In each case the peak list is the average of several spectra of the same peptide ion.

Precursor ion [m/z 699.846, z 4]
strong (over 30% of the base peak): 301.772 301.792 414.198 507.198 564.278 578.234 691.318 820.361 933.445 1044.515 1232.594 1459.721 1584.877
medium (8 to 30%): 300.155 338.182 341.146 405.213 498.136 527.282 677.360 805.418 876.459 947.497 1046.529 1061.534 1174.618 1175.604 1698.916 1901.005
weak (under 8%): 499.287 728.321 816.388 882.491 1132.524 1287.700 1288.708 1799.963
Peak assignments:
| m/z | ion |
|---|---|
| 338.182 | y2 |
| 564.278 | y4 |
| 677.360 | y5 |
| 805.418 | y6 |
| 876.459 | y7 |
| 947.497 | y8 |
| 1061.534 | y9 |
| 1174.618 | y10 |
| 1287.700 | y11 |
| 405.213 | b3 |
| 816.388 | b7 |
| 1132.524 | b10 |
| 1044.515 | y9-NH3 |
| 728.321 | b6-NH3 |
| 341.146 | internal PQD |
| 414.198 | internal TTNP |
| 1175.604 | y10 13C |
| 1288.708 | y11 13C |
Candidate sequences:
1. LYQPQDATTNPS(+79.97)LILNAAQIPEYR [0.40]
2. LYQPQDAT(+79.97)TNPSLILNAAQIPEYR [0.30]
3. LYQPQDATT(+79.97)NPSLILNAAQIPEYR [0.20]

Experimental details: Organism: Escherichia coli. The data were collected using HCD fragmentation.